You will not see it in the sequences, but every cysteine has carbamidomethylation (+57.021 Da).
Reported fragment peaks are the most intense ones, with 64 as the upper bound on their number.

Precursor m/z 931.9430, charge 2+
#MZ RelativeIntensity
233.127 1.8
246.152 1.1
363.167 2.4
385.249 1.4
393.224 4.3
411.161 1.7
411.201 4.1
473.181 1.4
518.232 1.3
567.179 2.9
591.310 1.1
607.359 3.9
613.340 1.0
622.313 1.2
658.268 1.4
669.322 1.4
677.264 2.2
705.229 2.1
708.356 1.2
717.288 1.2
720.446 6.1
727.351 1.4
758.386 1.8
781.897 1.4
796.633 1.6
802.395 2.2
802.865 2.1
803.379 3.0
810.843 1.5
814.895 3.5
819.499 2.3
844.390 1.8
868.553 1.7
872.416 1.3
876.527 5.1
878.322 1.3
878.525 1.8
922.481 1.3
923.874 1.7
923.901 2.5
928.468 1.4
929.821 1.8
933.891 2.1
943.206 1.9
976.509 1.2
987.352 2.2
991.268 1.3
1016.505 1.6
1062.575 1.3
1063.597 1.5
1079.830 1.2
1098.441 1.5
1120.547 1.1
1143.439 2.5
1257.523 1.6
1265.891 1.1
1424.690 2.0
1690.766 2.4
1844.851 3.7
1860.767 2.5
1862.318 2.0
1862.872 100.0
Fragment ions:
ion	m/z
y2	246.152
y3	393.224
y4	607.359
y5	720.446
y6	819.499
y7	876.527
y9	1062.575
y11++	669.322
y12	1424.690
y14++	814.895
b9	987.352
b11	1143.439
precursor	1862.872
Putative IDs: {"AYGFSCDGEGVLK(hib)FAR": "90%"}
Chemical formula: C83H123N21O26S
Precursor error: +2.4 ppm
Share of listed intensity explained: 61%
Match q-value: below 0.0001
From protein: Protein C10 (Grcc10, O35127)
Taxon: Mus musculus
Observed mass: 1861.871 Da
Order taken from the database: A1-Y2, G3-F4, C6-D7, G8-E9, A15-R16

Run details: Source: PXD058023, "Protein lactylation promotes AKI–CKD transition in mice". This sample is of Mus musculus origin. The sample: material: kidney. Proteolytic enzyme: trypsin. Instrument | timsTOF Pro. Fragment m/z values are singly charged equivalents where a charge could be assigned, and as recorded otherwise.